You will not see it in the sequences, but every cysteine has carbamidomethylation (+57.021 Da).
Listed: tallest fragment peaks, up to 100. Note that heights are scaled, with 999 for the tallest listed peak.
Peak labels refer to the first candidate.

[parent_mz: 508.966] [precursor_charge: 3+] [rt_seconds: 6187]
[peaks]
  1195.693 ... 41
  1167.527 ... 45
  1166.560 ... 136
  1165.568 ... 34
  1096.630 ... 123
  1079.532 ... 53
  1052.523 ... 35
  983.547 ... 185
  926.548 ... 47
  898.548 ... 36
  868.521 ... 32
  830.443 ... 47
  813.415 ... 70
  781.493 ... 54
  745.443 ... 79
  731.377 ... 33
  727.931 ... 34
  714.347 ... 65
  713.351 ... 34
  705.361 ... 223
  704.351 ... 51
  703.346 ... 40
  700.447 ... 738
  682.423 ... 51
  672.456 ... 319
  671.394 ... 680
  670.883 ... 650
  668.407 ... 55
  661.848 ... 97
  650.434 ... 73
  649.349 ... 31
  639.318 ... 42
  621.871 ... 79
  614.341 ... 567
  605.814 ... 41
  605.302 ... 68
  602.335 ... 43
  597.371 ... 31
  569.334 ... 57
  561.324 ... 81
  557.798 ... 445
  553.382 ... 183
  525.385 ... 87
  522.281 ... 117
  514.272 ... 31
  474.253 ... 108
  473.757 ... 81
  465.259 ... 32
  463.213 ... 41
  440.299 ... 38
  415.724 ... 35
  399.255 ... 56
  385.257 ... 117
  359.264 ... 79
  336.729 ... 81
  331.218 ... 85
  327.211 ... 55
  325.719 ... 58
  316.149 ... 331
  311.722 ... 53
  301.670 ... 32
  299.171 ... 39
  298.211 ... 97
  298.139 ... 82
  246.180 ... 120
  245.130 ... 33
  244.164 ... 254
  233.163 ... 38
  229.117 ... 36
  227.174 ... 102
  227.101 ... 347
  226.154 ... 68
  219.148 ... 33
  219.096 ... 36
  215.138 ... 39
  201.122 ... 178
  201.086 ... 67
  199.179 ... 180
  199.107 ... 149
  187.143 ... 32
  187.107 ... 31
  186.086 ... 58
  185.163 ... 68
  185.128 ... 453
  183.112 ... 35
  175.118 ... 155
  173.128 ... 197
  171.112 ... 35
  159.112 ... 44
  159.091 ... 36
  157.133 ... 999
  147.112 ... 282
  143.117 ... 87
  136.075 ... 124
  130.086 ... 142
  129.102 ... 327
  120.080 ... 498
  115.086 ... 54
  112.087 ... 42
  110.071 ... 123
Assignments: 175.118 (y1 +R), 331.218 (y2 +R), 602.335 (y5 +AAE), 301.670 (y5 2+), 731.377 (y6 +E), 830.443 (y7 +V), 415.724 (y7 2+), 465.259 (y8 2+ +V), 522.281 (y9 2+ +N), 557.798 (y10 2+ +A), 614.341 (y11 2+ +L), 670.883 (y12 2+ +L), 185.128 (b2 +AL), 298.211 (b3 +L), 514.272 (y4-NH3), 714.347 (y6-NH3), 813.415 (y7-NH3), 157.133 (a2), 299.171 (int LAN), 112.087 (immonium R-NH3)
Best hit: ALLLANVVEAAERR [99%]
Formula: C66H117N21O20; Share of listed intensity explained: 31%; Bonds covered: 10 of 13; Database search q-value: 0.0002; Precursor neutral mass: 1523.876 Da; Residues the ladder does not order: A1-L2, A10-E12

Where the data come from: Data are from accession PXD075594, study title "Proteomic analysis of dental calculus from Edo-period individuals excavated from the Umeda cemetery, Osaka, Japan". The proteins underwent trypsin digestion. Mass spectrometer: Q Exactive Plus. Fragmentation method: HCD.